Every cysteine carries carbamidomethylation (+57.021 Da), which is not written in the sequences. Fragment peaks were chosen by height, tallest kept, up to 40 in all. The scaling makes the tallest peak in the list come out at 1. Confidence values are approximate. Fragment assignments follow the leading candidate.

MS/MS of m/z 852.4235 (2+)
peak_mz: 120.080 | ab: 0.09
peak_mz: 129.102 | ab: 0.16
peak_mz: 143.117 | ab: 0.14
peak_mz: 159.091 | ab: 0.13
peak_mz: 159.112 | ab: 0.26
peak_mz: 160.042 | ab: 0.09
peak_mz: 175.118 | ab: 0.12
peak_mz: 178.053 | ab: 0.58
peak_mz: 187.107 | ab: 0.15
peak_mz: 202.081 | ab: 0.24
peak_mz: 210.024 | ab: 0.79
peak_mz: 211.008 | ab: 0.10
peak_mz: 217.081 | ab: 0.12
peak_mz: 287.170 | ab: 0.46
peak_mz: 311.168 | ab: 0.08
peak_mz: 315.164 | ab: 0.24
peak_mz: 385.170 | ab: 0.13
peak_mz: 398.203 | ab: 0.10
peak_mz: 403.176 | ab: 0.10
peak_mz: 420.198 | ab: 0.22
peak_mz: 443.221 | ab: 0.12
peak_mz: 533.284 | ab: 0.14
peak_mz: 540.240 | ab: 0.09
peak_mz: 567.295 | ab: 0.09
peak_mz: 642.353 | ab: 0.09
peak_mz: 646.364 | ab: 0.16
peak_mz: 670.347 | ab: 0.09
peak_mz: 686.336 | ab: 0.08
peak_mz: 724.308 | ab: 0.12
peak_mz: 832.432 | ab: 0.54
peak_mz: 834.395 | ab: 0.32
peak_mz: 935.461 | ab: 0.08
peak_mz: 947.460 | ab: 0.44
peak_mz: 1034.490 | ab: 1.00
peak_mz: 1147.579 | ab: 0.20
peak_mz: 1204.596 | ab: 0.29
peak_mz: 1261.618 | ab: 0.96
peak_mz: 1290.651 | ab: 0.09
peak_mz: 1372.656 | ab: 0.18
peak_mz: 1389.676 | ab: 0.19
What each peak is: {"y9": 1034.490, "y12": 1261.618, "y7": 832.432, "a4": 287.170, "y8": 947.460, "y11": 1204.596, "b3": 202.081, "b4": 315.164, "y3": 420.198, "y10": 1147.579, "y13": 1389.676, "y13-NH3": 1372.656, "y5": 646.364, "y4": 533.284, "b5": 443.221, "y1": 175.118, "y3-NH3": 403.176, "b7-NH3": 540.240, "b8": 670.347, "a8": 642.353, "y13-H2O²⁺": 686.336}
Suggested sequence: SGGIQGGISN[Deamidated]GEIINMR
Assignment confidence: 99%
Intensity explained: 62%
Measured neutral mass: 1702.832 Da
Residues the ladder does not order: S1-G3, G11-E12, N15-M16

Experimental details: Species: Arabidopsis thaliana. Proteolysis was carried out with trypsin.